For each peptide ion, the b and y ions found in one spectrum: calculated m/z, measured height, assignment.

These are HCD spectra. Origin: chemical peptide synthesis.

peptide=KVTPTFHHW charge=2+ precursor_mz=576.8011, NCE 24
205.097 195 "y1"
228.171 366 "b2"
329.218 505 "b3"
342.156 572 "y2"
406.227 12 "b7^2"
412.696 129 "y6^2"
463.219 403 "y7^2"
474.756 917 "b8^2"
479.215 135 "y3"
512.754 108 "y8^2"
527.319 24 "b5"
626.283 52 "y4"
674.387 55 "b6"
727.331 56 "y5"
811.446 462 "b7"
824.384 969 "y6"
925.432 1000 "y7"
948.505 92 "b8"
1024.500 349 "y8"

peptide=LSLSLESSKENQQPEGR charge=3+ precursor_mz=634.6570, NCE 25
175.119 31 "y1"
201.123 262 "b2"
229.622 23 "y4^2"
232.140 57 "y2"
314.207 31 "b3"
401.239 124 "b4"
458.236 402 "y4"
543.270 44 "y9^2"
586.294 98 "y5"
586.786 112 "y10^2"
630.302 398 "y11^2"
658.838 102 "b12^2"
694.824 699 "y12^2"
714.353 69 "y6"
722.868 53 "b13^2"
751.366 529 "y13^2"
794.882 1000 "y14^2"
828.396 55 "y7"
851.424 468 "y15^2"
894.940 344 "y16^2"
957.438 41 "y8"

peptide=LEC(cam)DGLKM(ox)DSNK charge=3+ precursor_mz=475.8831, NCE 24
131.081 14 "y2^2"
147.113 42 "y1"
243.134 252 "b2"
348.188 41 "y3"
369.676 18 "y6^2"
403.165 15 "b3"
454.729 145 "y8^2"
463.215 28 "y4"
512.242 60 "y9^2"
518.192 16 "b4"
539.731 23 "b9^2"
583.247 36 "b10^2"
592.258 1000 "y10^2"
656.779 613 "y11^2"

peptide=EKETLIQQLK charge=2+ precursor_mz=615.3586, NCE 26
147.113 140 "y1"
258.145 108 "b2"
260.197 97 "y2"
387.187 288 "b3"
388.255 130 "y3"
485.764 19 "b8^2"
488.235 60 "b4"
516.314 384 "y4"
550.837 338 "y9^2"
601.319 69 "b5"
629.398 540 "y5"
714.403 74 "b6"
742.482 312 "y6"
842.462 50 "b7"
843.530 661 "y7"
970.520 48 "b8"
972.572 1000 "y8"
1083.604 76 "b9"

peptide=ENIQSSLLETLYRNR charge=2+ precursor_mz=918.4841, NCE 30
175.119 706 "y1"
244.093 1000 "b2"
289.162 215 "y2"
357.177 348 "b3"
676.370 163 "y11^2"
740.399 167 "y12^2"
796.941 495 "y13^2"
822.458 553 "y6"
853.963 998 "y14^2"
885.468 128 "b8"
1661.849 140 "b14"

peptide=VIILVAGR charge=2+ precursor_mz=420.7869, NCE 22
175.119 10 "y1"
201.627 2 "y4^2"
213.160 511 "b2"
232.140 33 "y2"
258.169 3 "y5^2"
303.178 110 "y3"
314.711 109 "y6^2"
326.244 178 "b3"
371.253 23 "y7^2"
402.246 345 "y4"
439.328 44 "b4"
515.330 444 "y5"
538.396 13 "b5"
609.433 4 "b6"
628.414 1000 "y6"
741.498 38 "y7"